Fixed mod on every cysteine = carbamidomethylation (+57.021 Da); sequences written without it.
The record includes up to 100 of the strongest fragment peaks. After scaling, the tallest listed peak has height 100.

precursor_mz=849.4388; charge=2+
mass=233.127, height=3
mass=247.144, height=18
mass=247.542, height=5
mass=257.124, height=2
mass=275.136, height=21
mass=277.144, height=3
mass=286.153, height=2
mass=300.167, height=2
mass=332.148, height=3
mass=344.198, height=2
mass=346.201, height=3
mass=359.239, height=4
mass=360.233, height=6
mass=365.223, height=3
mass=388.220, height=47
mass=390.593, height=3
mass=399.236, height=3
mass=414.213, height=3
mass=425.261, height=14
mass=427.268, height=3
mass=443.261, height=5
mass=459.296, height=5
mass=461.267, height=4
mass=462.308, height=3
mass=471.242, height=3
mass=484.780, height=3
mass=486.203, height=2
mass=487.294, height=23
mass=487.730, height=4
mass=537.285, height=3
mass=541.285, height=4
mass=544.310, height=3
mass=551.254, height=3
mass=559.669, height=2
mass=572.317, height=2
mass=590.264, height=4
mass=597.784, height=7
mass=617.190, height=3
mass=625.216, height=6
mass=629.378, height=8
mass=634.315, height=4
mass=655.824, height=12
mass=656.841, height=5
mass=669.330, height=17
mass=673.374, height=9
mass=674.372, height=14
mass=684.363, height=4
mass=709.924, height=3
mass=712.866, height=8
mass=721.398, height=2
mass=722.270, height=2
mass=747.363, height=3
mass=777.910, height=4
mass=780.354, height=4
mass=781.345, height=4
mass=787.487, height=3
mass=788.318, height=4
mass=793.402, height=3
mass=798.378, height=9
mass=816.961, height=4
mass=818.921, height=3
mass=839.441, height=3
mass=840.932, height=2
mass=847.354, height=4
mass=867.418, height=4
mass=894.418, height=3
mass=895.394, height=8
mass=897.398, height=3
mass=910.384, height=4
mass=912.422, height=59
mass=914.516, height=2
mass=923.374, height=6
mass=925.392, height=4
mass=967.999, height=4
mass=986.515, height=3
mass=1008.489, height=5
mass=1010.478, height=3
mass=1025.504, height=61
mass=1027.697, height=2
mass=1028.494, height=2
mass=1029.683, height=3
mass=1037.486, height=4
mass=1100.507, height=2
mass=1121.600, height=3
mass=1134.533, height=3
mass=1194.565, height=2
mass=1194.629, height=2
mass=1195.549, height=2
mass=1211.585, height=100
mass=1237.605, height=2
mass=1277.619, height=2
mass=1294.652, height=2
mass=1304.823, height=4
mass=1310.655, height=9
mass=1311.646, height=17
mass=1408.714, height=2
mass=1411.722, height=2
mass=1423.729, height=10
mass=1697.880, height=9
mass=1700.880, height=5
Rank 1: [Delta:H(2)C(2)]-TFLVWINEEDHLR (very likely, 90%)
Precursor error: +3.4 ppm
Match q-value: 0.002
Protein match: Creatine kinase B-type (Ckb, Q04447)
Species: Mus musculus
Annotation: [(247.144, "a2"), (257.124, "b2-H2O"), (275.136, "b2"), (286.153, "int VW"), (360.233, "a3"), (388.220, "b3"), (414.213, "int WIN"), (425.261, "y3"), (459.296, "a4"), (487.294, "b4"), (597.784, "y9-NH3++"), (655.824, "y10++"), (669.330, "y5"), (673.374, "b5"), (780.354, "y6-H2O"), (781.345, "y6-NH3"), (798.378, "y6"), (840.932, "prec-NH3++"), (894.418, "y7-H2O"), (895.394, "y7-NH3"), (912.422, "y7"), (1008.489, "y8-NH3"), (1025.504, "y8"), (1194.565, "y9-NH3"), (1211.585, "y9"), (1310.655, "y10"), (1423.729, "y11"), (1697.880, "prec")]

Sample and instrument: Organism of origin: Mus musculus. Sample details: material: sperm from caudal epididymis; time: 8 weeks old; multiplexed genotypes: Tmem232 knockout and wild type. Protease: trypsin. The instrument used was timsTOF Pro. These are deconvoluted peaks, so an ion of higher charge, the precursor included, can appear at its 1+ m/z.